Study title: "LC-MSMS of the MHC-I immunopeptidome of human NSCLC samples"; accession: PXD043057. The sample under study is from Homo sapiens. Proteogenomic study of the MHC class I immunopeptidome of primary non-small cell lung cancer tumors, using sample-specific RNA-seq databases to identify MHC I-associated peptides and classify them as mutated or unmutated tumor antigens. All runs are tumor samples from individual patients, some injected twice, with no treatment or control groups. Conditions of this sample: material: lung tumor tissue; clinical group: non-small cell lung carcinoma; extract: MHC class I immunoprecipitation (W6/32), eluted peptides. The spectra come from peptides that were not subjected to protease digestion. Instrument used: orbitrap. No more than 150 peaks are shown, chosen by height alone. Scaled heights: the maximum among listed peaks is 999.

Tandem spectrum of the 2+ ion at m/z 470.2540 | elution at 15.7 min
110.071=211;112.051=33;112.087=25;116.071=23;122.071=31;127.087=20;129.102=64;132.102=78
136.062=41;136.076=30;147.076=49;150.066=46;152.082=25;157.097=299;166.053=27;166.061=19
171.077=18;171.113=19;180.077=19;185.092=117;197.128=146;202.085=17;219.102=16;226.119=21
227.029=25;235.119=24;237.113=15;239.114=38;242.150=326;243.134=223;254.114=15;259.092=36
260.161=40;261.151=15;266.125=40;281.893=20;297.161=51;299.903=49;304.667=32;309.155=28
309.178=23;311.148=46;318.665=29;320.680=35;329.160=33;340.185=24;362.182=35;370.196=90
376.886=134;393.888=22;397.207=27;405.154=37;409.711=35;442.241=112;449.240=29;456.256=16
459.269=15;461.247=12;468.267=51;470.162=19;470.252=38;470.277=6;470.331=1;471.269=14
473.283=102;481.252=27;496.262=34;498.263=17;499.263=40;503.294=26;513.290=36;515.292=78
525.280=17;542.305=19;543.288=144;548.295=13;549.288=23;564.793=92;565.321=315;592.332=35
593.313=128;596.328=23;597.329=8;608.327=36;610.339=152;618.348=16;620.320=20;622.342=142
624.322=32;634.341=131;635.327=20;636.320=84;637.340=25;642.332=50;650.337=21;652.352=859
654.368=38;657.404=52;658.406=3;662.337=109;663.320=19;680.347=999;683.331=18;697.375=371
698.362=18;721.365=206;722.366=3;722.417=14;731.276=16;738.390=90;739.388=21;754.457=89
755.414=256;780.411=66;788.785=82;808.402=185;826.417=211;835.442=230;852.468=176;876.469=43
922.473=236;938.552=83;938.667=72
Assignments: immonium H at 110.071, immonium R-NH3 at 112.087, y1 at 132.102, a2 at 157.097, b2 at 185.092, y2-H2O at 242.150, y2-NH3 at 243.134, y2 at 260.161, b4 at 442.241, int(PTRT) at 456.256, prec-H2O²⁺ at 461.247, prec²⁺ at 470.252, int(TRTH) at 496.262, y4 at 498.263, a5 at 515.292, b5-H2O at 525.280, b5 at 543.288, int(PTRTH) at 593.313, y5-NH3 at 637.340, a6 at 652.352, y5 at 654.368, b6-H2O at 662.337, b6-NH3 at 663.320, b6 at 680.347, y6-NH3 at 738.390, y6-NH3 isotope at 739.388, y6 at 755.414, a7 at 780.411, b7 at 808.402, y7-NH3 at 835.442, y7 at 852.468
Possible peptides:
1. SPTRTHQL | 0.99
Intensity explained: 51%
Bonds covered: 7 of 7
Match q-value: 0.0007
Precursor neutral mass: 938.493 Da